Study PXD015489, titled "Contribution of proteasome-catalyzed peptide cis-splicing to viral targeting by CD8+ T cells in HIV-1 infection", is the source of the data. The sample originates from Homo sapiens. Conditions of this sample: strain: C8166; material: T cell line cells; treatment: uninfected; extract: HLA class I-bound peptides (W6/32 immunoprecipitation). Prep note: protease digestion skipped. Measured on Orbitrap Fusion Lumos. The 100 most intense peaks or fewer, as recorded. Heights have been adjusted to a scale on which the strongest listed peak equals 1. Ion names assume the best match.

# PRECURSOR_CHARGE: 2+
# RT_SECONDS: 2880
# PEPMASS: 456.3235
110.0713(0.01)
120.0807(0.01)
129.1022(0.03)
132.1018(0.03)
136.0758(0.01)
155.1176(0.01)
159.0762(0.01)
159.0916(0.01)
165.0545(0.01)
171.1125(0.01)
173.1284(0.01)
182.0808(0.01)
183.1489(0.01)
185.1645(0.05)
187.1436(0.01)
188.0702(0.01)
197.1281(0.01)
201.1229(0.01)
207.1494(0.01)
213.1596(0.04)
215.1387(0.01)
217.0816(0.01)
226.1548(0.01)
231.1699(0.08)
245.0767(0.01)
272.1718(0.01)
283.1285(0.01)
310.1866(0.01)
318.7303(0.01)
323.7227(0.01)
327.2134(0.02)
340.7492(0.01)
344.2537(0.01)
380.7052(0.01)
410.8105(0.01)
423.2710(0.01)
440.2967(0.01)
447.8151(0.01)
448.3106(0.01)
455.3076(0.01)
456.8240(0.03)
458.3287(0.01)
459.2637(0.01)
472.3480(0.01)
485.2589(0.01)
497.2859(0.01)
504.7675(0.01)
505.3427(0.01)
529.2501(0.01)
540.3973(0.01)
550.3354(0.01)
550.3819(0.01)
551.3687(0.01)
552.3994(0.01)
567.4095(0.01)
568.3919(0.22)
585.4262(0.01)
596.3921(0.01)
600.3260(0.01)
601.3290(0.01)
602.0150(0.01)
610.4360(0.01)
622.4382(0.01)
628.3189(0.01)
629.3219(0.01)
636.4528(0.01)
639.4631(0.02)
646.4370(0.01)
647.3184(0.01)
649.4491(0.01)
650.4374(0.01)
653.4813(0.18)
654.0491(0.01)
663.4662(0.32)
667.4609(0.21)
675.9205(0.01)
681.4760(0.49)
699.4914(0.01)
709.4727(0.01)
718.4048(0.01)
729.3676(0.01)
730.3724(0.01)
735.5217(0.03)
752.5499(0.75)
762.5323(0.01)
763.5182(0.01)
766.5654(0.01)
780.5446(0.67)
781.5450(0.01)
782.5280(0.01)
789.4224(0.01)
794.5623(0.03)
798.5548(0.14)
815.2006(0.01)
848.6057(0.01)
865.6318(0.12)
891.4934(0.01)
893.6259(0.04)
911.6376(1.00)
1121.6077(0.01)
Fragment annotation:
132.1018	y1
171.1125	b2
213.1596	y2-18
231.1699	y2
310.1866	b3-17
327.2134	b3
344.2537	y3
423.2710	b4-17
440.2967	b4
455.3076	internal GRLK
472.3480	y4
540.3973	a5
550.3819	b5-18
551.3687	b5-17
568.3919	b5
653.4813	a6
663.4662	b6-18
681.4760	b6
752.5499	a7
762.5323	b7-18
763.5182	b7-17
780.5446	b7
781.5450	b7+i
798.5548	y7
911.6376	p
Suggested sequence: LGRLKLVL - confident, 98%
Modified residues: none; Chemical formula: C43H82N12O9; Calculated mass: 910.6328 Da; Precursor mass error: -0.4 ppm; Matched intensity: 83%; Bond coverage: 7 of 7; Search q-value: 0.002; Taxon: Homo sapiens